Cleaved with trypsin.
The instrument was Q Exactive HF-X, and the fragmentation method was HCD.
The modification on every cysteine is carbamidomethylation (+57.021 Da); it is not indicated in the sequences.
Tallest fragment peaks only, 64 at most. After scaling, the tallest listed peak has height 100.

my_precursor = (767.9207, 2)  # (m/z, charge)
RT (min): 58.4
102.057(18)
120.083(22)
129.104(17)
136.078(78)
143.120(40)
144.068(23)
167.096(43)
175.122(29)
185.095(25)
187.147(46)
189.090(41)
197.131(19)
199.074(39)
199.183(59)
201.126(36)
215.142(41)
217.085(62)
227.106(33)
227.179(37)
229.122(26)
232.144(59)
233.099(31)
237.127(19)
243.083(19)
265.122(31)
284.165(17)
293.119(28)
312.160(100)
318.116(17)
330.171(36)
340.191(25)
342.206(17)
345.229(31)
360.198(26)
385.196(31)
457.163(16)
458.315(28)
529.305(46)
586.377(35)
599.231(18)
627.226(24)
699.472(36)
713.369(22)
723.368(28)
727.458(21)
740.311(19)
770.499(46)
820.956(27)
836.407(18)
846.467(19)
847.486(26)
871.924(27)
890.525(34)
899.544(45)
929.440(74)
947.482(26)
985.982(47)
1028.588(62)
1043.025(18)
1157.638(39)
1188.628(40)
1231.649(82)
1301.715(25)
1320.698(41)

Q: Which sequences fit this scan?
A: ITYEEEALQIIGR (confidence 0.99)

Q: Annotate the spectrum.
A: {"136.078": "imm Y", "1028.588": "y9", "232.144": "y2", "770.499": "y7", "187.147": "a2", "899.544": "y8", "215.142": "b2", "1320.698": "y11", "1157.638": "y10", "586.377": "y5", "345.229": "y3", "175.122": "y1", "458.315": "y4", "360.198": "b3-H2O", "197.131": "b2-H2O", "102.057": "imm E"}

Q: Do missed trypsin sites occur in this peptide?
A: Zero missed sites.

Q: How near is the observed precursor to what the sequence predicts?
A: Theory gives m/z 767.9092; the error is then +15.0 ppm.

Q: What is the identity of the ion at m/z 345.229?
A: mz=345.229; ion=y3; description=the last 3 residues (IGR), charge 1+